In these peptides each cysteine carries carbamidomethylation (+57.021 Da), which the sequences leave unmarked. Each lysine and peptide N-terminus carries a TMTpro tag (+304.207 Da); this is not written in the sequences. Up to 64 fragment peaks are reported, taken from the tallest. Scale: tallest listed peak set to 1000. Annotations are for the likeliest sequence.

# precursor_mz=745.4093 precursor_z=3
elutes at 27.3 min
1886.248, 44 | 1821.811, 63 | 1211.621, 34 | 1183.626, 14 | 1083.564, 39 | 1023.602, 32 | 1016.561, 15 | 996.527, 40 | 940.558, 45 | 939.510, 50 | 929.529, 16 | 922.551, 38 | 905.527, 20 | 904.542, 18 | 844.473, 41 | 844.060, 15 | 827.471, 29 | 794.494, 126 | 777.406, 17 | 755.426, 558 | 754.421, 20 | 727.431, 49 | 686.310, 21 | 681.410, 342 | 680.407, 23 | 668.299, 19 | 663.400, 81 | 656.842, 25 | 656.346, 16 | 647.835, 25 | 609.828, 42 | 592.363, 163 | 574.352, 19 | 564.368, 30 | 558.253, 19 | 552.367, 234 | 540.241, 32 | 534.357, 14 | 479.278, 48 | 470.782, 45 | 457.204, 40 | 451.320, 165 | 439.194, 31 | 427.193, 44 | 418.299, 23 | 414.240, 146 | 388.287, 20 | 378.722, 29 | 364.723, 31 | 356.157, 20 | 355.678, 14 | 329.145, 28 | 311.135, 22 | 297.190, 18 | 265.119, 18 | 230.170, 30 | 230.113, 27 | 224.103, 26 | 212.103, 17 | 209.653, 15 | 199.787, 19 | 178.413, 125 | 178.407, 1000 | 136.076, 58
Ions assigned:
- y1, 451.320
- y2, 552.367
- y3, 681.410
- y4, 794.494
- y5, 922.551
- y6, 1023.602
- b2, 479.278
- b3, 592.363
- b4, 755.426
- b6, 939.510
- b7, 996.527
- b8, 1083.564
- b9, 1211.621
- y2-H2O, 534.357
- y3-H2O, 663.400
- y5-H2O, 904.542
- y5-NH3, 905.527
- b3-H2O, 574.352
- a3, 564.368
- a4, 727.431
- a9, 1183.626
- QT-H2O internal, 212.103
- QT internal, 230.113
- PSGS internal, 329.145
- PSGSQ internal, 457.204
- PSGSQT internal, 558.253
- imm. Y, 136.076
Assignment: SSLYPSGSQTQIETK [firm]
PTMs: only the fixed ones
Chemical formula: C85[13C]14H162N20[15N]4O33
Calculated mass: 2233.2087 Da
Precursor error: -1.2 ppm
Share of listed intensity explained: 51%
Backbone bonds with an ion: 12 of 14
Protein: Dystonin (DST, Q03001)
Measured neutral mass: 2233.206 Da
Cleavage: one end was not made by the enzyme
Order taken from the database: S1-S2, P5-S6

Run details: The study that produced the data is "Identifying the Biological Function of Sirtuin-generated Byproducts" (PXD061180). Taxon: Homo sapiens. Sample details: strain: HCT116; material: cell lysate; extract: soluble fraction after 48-58 °C heat gradient; multiplexed treatments: water control, O-acetyl-ADP-ribose, ADP-ribose, nicotinamide, NAD, AMP (1 mM each). Protein digestion was performed with trypsin. How were the spectra acquired? On Orbitrap Fusion Lumos, using HCD.